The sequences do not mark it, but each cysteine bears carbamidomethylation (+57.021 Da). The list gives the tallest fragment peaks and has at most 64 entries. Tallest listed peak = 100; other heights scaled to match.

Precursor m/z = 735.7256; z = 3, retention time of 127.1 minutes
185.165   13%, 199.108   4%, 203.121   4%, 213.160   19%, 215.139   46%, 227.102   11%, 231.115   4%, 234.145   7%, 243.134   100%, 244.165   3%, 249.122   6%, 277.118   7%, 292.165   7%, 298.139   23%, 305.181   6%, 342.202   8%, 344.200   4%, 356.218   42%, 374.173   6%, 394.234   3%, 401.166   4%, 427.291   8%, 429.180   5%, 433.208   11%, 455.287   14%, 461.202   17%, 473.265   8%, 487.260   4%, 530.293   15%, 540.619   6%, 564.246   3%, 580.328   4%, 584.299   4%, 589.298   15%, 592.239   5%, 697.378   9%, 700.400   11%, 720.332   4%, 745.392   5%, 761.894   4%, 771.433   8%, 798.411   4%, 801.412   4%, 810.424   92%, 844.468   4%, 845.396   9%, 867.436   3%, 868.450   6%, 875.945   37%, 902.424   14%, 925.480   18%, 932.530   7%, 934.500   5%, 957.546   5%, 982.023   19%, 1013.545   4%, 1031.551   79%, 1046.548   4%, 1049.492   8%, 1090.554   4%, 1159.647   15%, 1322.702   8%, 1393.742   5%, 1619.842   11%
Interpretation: LEIVMPEAYKPYAGLGPAASK - 0.99
Share of listed intensity explained: 84%
Neutral mass: 2204.155 Da
Order taken from the database: G14-L15, G16-A18, S20-K21
Interpreted peaks: int(IV-CO) at 185.165 | int(PE-CO) at 199.108 | int(VM-CO) at 203.121 | int(IV) at 213.160 | a2 at 215.139 | int(PE) at 227.102 | int(VM) at 231.115 | y2 at 234.145 | b2 at 243.134 | int(YK) at 292.165 | int(PEA) at 298.139 | y3 at 305.181 | int(EIV) at 342.202 | int(IVM) at 344.200 | b3 at 356.218 | a4 at 427.291 | int(MPEA) at 429.180 | b4 at 455.287 | int(PEAY) at 461.202 | y6 at 530.293 | y12 2+ at 580.328 | int(PEAYK) at 589.298 | y14 2+ at 697.378 | y8 at 700.400 | y15 2+ at 761.894 | y9 at 771.433 | y16-H2O 2+ at 801.412 | y16 2+ at 810.424 | y17-NH3 2+ at 867.436 | y17 2+ at 875.945 | y18 2+ at 925.480 | y10 at 934.500 | y19 2+ at 982.023 | y11-H2O at 1013.545 | y11 at 1031.551 | y20 2+ at 1046.548 | y12 at 1159.647 | y13 at 1322.702 | y14 at 1393.742 | y16 at 1619.842

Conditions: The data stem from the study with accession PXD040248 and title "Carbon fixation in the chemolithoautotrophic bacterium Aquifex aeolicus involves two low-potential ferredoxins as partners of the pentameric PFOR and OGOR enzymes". Organism(s): Aquifex aeolicus. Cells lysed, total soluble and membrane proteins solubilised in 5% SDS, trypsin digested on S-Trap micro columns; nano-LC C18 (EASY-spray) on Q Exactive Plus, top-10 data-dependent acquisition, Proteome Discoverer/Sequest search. The sample: strain: VF5; material: cells; medium: SME mineral medium with thiosulfate under H2/CO2; time: late exponential phase; extract: total protein extract (5% SDS), S-Trap digestion. Enzyme: trypsin. The peptide ions were fragmented by HCD.